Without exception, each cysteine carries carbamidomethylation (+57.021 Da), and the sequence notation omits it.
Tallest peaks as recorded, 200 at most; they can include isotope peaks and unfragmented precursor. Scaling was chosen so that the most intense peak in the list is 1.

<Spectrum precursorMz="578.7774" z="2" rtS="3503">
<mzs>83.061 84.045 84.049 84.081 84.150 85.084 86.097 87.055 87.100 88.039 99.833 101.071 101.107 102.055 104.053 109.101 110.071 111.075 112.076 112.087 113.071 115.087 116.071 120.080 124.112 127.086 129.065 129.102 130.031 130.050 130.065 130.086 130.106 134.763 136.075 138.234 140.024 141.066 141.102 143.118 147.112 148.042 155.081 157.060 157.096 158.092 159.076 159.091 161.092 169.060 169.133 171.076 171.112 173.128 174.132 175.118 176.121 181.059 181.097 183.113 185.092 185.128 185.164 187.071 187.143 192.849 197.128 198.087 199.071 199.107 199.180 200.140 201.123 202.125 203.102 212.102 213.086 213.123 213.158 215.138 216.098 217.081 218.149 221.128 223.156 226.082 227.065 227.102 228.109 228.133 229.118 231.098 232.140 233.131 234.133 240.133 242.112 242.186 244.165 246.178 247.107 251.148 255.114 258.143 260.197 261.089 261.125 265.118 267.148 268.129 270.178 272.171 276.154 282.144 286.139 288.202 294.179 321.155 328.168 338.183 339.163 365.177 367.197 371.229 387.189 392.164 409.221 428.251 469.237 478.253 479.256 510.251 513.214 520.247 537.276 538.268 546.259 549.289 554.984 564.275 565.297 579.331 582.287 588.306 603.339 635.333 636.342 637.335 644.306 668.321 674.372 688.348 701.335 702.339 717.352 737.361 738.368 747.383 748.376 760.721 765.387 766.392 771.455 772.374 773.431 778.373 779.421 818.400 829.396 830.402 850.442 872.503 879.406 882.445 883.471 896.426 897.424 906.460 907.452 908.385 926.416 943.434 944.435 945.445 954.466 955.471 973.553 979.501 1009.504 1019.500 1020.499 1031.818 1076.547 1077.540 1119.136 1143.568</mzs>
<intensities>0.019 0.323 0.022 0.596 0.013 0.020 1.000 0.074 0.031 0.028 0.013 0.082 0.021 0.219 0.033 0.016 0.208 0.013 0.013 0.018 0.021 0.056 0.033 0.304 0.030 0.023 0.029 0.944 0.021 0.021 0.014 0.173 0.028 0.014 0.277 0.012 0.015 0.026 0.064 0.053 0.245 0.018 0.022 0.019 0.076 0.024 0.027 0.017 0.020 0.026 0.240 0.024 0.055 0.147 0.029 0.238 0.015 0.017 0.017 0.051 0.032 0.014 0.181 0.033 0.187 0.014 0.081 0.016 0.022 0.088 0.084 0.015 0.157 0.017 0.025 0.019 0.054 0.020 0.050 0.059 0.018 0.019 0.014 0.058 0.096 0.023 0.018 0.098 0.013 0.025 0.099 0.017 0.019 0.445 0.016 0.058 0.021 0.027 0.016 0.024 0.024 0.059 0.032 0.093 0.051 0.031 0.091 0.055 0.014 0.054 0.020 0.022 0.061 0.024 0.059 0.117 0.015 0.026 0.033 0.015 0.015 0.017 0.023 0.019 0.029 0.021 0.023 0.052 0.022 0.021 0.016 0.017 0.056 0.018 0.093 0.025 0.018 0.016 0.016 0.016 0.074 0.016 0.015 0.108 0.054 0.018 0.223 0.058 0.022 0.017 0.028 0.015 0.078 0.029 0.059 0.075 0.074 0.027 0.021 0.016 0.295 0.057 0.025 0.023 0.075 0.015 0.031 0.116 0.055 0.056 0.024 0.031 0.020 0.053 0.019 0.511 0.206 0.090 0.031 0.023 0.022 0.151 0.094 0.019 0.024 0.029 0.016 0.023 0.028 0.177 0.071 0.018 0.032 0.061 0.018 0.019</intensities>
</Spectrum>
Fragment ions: 175.118 = y1; 338.183 = y2; 409.221 = y3; 537.276 = y4; 636.342 = y5; 765.387 = y6; 896.426 = y7; 1009.504 = y8; 261.125 = b2; 392.164 = b3; 158.092 = y1-NH3; 321.155 = y2-NH3; 520.247 = y4-NH3; 879.406 = y7-NH3; 197.128 = b2-CH4SO; 328.168 = b3-CH4SO; 233.131 = a2; 84.045 = imm E-H2O; 86.097 = imm L/I; 101.071 = imm Q; 102.055 = imm E; 104.053 = imm M; 112.087 = imm R-NH3; 136.075 = imm Y; 87.100 = imm L/I+i; 176.121 = y1+i; 234.133 = a2+i; 766.392 = y6+i; 897.424 = y7+i
Ranking:
1. M(ox)IMEVQAYR [99%]
Molecular formula: C49H81N13O15S2 | Calculated monoisotopic mass: 1155.5417 Da | Explained intensity: 33% | Cleavages seen: 8 of 8 | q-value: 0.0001 | Protein: Lon protease homolog, mitochondrial (MEDL_3219, A0A8S3PXH2) | Protein positions: 250-258 | Precursor neutral mass: 1155.540 Da

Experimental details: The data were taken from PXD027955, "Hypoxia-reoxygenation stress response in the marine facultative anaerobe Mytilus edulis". Taxonomy: Mytilus edulis. Recorded for this sample: material: digestive gland mitochondria; extract: phosphoprotein enrichment; treatment: hypoxia-reoxygenation (10 min anoxia, 15 min reoxygenation). Cleavage enzyme: trypsin. Instrument used: Q Exactive.